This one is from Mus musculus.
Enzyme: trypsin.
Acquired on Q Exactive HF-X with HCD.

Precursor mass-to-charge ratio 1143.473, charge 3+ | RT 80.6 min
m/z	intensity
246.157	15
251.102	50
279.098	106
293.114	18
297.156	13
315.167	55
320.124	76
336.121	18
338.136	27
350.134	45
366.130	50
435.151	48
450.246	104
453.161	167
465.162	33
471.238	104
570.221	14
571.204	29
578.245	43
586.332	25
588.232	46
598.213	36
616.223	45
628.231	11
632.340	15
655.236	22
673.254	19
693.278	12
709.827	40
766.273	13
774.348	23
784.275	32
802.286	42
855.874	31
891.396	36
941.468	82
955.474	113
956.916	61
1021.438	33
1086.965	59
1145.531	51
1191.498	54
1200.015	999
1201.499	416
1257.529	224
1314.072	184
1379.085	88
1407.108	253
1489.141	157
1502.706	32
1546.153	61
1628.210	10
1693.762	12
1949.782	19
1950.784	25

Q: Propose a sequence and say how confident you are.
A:
1. SSYDYGELDPEMEMAYEGQYDAYRDQFR - almost certain, 98%

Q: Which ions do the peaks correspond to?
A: 251.102 = internal SY, 279.098 = internal YD, 293.114 = internal YE, 320.124 = b3-H2O+, 336.121 = internal DYG, 338.136 = b3+, 350.134 = internal YGE, 366.130 = internal SYD, 435.151 = b4-H2O+, 450.246 = y3+, 453.161 = b4+, 465.162 = internal DYGE, 588.232 = a5+, 598.213 = b5-H2O+, 616.223 = b5+, 655.236 = b6-H2O+, 673.254 = b6+, 709.827 = y11++, 774.348 = y12++, 784.275 = b7-H2O+, 802.286 = b7+, 855.874 = y13++, 891.396 = y14++, 955.474 = y7+, 956.916 = y15++, 1021.438 = y16++, 1086.965 = y17++, 1191.498 = y19-NH3++, 1200.015 = y19++, 1257.529 = y20++, 1314.072 = y21++, 1407.108 = y23++, 1546.153 = y25++

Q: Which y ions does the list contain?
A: y3, y7, y11, y12, y13, y14, y15, y16, y17, y19, y20, y21, y23 and y25.

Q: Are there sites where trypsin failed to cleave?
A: 1 missed: after R24.